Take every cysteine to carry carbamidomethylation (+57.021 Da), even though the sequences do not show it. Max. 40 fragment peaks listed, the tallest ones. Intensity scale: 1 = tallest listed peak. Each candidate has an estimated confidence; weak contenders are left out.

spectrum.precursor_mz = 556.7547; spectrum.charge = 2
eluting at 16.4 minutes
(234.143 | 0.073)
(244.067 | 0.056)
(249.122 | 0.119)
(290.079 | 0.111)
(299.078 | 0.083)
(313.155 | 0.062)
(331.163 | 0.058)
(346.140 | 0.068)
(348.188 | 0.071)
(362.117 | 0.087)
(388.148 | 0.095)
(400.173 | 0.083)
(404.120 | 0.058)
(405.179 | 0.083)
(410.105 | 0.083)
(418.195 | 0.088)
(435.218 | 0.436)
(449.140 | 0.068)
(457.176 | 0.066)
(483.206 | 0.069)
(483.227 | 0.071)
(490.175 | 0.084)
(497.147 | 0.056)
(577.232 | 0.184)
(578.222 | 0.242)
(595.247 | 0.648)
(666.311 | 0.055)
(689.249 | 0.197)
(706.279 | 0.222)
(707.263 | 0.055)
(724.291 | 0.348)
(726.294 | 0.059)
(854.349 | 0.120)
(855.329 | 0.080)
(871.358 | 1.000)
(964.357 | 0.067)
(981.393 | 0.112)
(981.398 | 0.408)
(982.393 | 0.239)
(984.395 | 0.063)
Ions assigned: 234.143 [y2 +SK], 348.188 [y3 +N], 435.218 [y4 +S], 595.247 [y5 +C], 724.291 [y6 +E], 871.358 [y7 +F], 331.163 [y3-NH3], 418.195 [y4-NH3], 577.232 [y5-H2O], 578.222 [y5-NH3], 706.279 [y6-H2O], 707.263 [y6-NH3], 981.398 [y8-H2O], 982.393 [y8-NH3], 290.079 [internal EC], 449.140 [internal CSNS]
Hits: {"LQFECSNSK": "very high"}
PTMs: only the fixed ones; Chemical formula: C46H73N13O17S; Theoretical neutral mass: 1111.4968 Da; Backbone bonds with an ion: 6 of 8; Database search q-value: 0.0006; Measured neutral mass: 1111.495 Da; Order taken from the database: L1-Q2, S8-K9

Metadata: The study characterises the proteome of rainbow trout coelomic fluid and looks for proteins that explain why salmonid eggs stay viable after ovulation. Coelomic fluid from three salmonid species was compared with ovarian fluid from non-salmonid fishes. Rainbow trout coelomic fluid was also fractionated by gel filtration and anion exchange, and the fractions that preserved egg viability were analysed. Peptides were produced with trypsin as the protease. Analysis was carried out on timsTOF Pro.